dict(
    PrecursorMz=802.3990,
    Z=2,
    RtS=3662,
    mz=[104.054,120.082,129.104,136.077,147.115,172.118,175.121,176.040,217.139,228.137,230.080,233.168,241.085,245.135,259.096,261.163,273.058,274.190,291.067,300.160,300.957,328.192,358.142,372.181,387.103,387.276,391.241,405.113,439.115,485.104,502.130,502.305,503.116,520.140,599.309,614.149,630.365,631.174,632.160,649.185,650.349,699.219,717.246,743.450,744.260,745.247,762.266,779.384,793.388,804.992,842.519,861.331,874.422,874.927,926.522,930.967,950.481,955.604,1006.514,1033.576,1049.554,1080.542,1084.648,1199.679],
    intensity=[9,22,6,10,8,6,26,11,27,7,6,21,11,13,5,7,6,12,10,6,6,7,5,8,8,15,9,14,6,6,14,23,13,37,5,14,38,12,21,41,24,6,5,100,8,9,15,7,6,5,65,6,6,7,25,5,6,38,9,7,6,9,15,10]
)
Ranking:
#1 [+27.9949]-M[+15.9949]DNDELVLQDLVR: low, 50%
#2 another sequence or form: low, 50%
Observed mass: 1602.783 Da
Peak annotations:
y1 175.121
y2 274.190
y3 387.276
y4 502.305
y5 630.365
y6 743.450
y7 842.519
y8 955.604
y9 1084.648
y10 1199.679
b1 176.040
b2 291.067
b3 405.113
b4 520.140
b5 649.185
b6 762.266
b2-H2O 273.058
b3-H2O 387.103
b4-H2O 502.130
b4-NH3 503.116
b5-H2O 631.174
b5-NH3 632.160
b6-H2O 744.260
b6-NH3 745.247
p-H2O^2 793.388
DN internal 230.080
DLV internal 328.192
M immonium 104.054

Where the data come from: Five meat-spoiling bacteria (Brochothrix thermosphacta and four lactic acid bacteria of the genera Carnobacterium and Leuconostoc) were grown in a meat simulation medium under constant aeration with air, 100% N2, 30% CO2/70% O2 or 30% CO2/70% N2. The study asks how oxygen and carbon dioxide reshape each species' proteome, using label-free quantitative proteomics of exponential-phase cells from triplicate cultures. Recorded for this sample: material: bacterial cells; medium: meat simulation medium; time: exponential growth phase. Protein cleavage by trypsin. Fragmentation was carried out by HCD, with Q Exactive HF-X as the instrument.